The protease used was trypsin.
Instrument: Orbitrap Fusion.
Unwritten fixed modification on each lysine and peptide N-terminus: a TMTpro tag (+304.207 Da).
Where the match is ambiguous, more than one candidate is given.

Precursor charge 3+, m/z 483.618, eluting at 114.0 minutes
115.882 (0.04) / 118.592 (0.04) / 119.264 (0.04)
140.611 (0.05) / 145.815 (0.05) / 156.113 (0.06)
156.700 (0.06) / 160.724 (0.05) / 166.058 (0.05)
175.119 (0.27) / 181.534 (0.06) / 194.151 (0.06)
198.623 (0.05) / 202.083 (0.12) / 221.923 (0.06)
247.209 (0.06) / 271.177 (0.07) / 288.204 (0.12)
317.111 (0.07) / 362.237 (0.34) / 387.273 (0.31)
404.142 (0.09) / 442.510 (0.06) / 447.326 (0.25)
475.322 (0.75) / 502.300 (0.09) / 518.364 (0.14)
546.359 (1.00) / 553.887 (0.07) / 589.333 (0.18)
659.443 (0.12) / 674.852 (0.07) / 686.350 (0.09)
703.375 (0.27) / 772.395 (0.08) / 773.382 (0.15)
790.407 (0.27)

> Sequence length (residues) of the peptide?
The peptide has 11 residues.

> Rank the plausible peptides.
1) GLALSNSDVIR - very high, 99%

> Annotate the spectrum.
y1 175.119, int. SN 202.083, y2-NH3 271.177, y2 288.204, int. NSD 317.111, b1 362.237, y3 387.273, int. SNSD 404.142, a2 447.326, b2 475.322, y4 502.300, a3 518.364, b3 546.359, y5 589.333, b4 659.443, y6-NH3 686.350, y6 703.375, y7-H2O 772.395, y7-NH3 773.382, y7 790.407

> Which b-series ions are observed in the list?
b1, b2, b3 and b4.

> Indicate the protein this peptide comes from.
Ubiquitin carboxyl-terminal hydrolase isozyme L5 (Uchl5, Q9WUP7), residues 127 to 137.